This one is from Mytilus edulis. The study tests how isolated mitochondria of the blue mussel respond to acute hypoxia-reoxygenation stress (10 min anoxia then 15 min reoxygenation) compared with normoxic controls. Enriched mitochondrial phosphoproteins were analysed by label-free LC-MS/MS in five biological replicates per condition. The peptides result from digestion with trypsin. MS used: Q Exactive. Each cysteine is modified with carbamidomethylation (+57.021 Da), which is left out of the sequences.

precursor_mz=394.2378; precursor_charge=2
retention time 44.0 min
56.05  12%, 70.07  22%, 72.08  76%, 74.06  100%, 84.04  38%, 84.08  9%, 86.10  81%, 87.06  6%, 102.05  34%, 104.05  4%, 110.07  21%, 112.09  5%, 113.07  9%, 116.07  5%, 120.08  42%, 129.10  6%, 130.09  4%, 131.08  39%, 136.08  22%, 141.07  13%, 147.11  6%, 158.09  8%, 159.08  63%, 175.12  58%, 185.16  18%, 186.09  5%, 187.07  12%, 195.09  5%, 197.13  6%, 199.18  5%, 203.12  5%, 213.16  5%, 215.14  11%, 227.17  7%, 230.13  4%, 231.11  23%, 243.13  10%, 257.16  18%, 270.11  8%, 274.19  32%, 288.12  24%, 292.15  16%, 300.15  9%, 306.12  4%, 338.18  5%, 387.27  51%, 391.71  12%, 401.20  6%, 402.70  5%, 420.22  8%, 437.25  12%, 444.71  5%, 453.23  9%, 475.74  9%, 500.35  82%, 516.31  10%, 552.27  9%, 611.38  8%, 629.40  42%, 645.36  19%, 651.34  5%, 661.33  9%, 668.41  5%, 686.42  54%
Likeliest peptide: TGELIVR (99%)
Modifications: none; Formula: C34H62N10O11; Theoretical neutral mass: 786.4600 Da; Error: +1.4 ppm; Matched intensity: 72%; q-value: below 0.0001; Source protein: NRCAM (MEDL_64353, A0A8S3VCR4); Position in protein: 581-587; Measured neutral mass: 786.461 Da; Stretches of unproven order: none
Peaks accounted for: [(72.08, "imm. V"), (74.06, "a1"), (84.04, "imm. E-H2O"), (86.10, "imm. L/I"), (102.05, "imm. E"), (112.09, "imm. R-NH3"), (131.08, "a2"), (141.07, "b2-H2O"), (158.09, "y1-NH3"), (159.08, "b2"), (175.12, "y1"), (185.16, "internal IV-CO"), (187.07, "internal GE"), (199.18, "internal LI-CO"), (213.16, "internal IV"), (215.14, "internal EL-CO"), (227.17, "internal LI"), (243.13, "internal EL"), (257.16, "y2-NH3"), (270.11, "b3-H2O"), (274.19, "y2"), (288.12, "b3"), (300.15, "internal GEL"), (387.27, "y3"), (401.20, "b4"), (500.35, "y4"), (611.38, "y5-H2O"), (629.40, "y5"), (668.41, "y6-H2O"), (686.42, "y6")]